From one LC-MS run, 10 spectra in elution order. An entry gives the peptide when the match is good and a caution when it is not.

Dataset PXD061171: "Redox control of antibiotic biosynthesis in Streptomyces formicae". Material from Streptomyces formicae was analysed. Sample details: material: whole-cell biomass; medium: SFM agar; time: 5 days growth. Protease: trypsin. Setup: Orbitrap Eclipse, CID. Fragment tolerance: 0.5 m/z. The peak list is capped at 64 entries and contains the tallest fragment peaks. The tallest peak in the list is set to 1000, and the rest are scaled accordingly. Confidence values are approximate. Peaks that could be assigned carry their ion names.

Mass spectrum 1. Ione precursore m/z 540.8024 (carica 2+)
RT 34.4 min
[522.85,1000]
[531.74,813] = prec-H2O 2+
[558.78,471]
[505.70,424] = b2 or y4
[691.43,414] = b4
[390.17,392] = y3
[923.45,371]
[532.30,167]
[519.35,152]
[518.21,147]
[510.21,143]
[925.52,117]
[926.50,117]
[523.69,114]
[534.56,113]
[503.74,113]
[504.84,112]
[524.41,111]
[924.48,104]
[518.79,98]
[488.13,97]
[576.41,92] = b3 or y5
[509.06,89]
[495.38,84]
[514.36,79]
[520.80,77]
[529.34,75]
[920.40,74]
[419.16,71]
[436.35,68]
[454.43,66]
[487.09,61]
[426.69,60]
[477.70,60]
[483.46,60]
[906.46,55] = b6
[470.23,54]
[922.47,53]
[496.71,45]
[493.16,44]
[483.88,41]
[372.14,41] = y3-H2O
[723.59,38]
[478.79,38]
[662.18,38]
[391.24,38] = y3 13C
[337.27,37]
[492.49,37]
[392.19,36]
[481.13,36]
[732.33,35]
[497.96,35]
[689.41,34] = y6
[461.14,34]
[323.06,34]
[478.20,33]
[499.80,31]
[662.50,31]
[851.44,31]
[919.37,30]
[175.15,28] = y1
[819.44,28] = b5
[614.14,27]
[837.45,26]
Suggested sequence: (tmtpro)-SIADQSR (favoured)

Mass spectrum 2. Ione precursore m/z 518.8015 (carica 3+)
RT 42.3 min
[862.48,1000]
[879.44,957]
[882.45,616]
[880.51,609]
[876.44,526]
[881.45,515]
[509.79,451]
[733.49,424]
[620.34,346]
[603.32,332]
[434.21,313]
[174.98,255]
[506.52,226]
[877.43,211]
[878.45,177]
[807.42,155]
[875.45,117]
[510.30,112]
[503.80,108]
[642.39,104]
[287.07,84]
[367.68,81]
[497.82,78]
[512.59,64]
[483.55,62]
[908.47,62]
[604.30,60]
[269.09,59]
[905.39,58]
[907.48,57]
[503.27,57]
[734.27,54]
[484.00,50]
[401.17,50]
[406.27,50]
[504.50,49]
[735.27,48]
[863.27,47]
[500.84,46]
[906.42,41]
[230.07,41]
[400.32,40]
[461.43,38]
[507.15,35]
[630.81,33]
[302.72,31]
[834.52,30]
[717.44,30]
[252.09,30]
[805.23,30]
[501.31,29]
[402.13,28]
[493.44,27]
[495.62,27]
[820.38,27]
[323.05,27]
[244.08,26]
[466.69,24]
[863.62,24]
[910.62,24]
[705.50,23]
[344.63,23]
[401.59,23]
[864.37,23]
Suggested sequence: none found

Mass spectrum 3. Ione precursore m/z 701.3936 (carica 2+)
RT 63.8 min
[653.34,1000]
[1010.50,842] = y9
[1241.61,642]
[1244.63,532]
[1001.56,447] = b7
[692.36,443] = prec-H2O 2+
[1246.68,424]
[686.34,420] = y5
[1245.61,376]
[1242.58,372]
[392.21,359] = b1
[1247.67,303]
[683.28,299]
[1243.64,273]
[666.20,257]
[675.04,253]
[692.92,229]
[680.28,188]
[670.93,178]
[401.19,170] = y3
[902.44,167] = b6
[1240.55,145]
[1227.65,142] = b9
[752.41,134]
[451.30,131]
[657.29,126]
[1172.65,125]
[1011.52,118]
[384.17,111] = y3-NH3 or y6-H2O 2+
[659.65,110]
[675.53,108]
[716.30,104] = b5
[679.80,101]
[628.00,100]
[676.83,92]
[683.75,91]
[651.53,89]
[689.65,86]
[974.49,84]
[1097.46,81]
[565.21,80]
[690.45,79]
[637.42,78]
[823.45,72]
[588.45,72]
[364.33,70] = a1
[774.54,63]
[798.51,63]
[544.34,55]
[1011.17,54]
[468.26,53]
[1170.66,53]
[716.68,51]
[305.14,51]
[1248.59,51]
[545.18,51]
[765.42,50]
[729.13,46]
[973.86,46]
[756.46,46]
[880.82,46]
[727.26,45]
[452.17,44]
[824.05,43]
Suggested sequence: (tmtpro)-SPGAVWVPER (uncertain)

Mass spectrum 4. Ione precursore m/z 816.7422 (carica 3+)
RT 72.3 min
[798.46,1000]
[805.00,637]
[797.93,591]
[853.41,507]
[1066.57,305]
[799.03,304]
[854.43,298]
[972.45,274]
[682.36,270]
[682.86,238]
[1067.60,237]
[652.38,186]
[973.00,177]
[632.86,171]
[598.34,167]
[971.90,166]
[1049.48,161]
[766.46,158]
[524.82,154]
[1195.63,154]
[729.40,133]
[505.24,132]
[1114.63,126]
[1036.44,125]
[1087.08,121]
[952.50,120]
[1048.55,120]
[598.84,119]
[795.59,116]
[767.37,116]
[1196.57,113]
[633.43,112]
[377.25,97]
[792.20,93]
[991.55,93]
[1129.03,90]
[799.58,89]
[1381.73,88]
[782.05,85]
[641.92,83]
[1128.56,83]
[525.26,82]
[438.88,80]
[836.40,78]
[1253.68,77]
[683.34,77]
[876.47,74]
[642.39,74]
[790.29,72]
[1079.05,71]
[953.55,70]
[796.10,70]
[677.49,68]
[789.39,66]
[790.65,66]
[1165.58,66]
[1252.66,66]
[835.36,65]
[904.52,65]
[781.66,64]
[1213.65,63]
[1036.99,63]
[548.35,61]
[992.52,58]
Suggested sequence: unidentified

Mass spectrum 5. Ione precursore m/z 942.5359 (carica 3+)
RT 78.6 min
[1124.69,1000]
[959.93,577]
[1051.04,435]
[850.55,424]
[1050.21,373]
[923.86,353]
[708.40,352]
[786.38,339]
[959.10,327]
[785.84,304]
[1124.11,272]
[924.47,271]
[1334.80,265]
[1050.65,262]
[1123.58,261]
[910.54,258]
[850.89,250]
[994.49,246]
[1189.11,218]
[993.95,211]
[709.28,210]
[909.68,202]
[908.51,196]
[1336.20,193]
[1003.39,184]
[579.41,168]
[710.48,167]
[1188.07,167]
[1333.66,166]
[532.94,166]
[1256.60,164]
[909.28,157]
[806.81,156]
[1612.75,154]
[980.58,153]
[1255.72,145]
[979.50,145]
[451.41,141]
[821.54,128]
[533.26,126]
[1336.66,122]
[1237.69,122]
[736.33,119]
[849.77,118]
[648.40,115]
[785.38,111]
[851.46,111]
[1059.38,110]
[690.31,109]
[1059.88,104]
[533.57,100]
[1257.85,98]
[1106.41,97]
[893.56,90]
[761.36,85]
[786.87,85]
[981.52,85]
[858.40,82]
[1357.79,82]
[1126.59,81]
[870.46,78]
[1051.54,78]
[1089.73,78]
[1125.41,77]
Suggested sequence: no peptide assigned

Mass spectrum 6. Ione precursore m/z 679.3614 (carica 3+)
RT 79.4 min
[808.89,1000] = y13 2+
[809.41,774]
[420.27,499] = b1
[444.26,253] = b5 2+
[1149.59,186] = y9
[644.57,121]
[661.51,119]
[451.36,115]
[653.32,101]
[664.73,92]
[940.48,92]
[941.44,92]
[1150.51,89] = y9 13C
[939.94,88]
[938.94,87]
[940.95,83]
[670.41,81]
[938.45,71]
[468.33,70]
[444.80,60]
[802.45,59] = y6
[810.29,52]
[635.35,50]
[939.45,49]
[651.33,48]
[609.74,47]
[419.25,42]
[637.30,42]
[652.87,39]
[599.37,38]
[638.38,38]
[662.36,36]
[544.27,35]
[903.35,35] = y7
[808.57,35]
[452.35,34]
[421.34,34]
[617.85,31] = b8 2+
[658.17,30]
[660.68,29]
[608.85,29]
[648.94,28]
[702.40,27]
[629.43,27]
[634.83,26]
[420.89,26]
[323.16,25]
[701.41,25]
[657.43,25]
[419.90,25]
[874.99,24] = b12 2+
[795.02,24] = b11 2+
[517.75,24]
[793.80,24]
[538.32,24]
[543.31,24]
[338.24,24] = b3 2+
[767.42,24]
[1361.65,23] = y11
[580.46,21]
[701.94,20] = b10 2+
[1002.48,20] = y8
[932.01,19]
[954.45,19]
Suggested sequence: (tmtpro)-DVRPDFVTPAWC(cam)LR (secure)
Intensity explained: 42%
Bonds covered: 9 of 13
Residues the ladder does not order: V2-R3, P4-D5, P9-A10, L13-R14

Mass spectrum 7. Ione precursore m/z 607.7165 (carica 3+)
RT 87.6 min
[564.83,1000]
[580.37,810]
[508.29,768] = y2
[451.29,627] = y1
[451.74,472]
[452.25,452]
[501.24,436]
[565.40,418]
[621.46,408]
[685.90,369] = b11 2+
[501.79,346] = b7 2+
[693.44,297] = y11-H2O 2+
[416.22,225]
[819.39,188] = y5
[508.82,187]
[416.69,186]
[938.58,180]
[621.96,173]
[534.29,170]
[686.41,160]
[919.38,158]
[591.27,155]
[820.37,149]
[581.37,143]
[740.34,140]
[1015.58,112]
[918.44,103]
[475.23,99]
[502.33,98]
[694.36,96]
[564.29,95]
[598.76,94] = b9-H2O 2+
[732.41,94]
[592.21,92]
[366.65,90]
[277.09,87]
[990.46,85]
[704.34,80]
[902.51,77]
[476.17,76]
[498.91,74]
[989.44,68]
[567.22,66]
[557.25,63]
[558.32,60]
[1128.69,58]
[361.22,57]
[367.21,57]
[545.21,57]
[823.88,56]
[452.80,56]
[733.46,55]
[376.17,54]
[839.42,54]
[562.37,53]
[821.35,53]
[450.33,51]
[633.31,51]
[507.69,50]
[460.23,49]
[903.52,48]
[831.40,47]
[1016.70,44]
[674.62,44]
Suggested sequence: (tmtpro)-LSDIAPTVLVGK(tmtpro) (outside chance)

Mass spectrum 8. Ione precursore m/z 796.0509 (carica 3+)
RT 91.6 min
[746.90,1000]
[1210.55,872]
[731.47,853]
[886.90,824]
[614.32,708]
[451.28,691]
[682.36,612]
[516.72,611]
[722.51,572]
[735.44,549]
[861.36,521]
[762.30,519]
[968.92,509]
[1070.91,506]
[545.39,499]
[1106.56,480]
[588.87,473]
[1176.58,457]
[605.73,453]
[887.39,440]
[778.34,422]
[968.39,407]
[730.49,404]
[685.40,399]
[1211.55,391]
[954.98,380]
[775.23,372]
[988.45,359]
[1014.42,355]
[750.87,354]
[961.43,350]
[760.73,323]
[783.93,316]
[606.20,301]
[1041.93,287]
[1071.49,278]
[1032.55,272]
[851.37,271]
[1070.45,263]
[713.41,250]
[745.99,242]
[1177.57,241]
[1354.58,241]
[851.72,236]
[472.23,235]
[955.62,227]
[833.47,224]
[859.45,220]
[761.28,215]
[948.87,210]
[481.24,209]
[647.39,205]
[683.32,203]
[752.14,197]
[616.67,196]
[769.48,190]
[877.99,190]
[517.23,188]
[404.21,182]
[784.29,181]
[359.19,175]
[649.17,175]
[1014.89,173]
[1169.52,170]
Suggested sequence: unassigned

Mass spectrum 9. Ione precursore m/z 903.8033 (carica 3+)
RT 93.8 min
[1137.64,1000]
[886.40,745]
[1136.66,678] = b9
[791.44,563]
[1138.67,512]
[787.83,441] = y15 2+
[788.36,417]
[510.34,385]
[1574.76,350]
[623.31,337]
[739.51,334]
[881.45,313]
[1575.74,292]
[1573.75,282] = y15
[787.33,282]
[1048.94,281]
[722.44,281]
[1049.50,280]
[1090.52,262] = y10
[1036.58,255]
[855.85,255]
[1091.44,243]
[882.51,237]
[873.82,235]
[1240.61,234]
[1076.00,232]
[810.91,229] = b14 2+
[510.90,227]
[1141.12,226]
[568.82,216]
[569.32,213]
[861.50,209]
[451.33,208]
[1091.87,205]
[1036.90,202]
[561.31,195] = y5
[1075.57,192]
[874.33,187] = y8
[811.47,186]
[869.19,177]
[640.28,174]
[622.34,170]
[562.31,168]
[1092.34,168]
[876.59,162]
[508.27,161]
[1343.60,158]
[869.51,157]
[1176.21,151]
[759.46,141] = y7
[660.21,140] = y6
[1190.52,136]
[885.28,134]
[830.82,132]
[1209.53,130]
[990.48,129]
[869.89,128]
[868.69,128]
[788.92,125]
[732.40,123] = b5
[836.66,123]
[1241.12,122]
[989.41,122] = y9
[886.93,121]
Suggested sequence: (tmtpro)-GLASVFTGVPESAVTDDVVEAEGR (probable)
Intensity explained: 18%
Bonds covered: 8 of 23
Residues the ladder does not order: G1-V5, F6-V9, P10-V14, E20-R24

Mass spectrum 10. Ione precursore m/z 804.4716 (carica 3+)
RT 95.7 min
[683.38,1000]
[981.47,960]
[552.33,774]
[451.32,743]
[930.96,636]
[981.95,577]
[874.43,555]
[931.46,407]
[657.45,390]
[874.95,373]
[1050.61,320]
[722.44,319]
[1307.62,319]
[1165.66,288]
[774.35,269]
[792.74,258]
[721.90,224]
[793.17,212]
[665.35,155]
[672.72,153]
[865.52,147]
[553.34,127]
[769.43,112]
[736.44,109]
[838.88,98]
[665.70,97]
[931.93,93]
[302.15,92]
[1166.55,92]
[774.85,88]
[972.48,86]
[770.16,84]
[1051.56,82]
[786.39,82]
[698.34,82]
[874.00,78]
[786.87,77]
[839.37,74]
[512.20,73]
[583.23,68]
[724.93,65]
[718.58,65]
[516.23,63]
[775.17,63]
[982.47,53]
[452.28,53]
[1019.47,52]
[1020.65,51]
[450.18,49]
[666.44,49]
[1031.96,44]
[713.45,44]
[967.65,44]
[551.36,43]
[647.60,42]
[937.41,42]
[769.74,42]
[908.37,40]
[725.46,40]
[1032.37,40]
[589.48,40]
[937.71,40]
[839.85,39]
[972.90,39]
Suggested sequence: unknown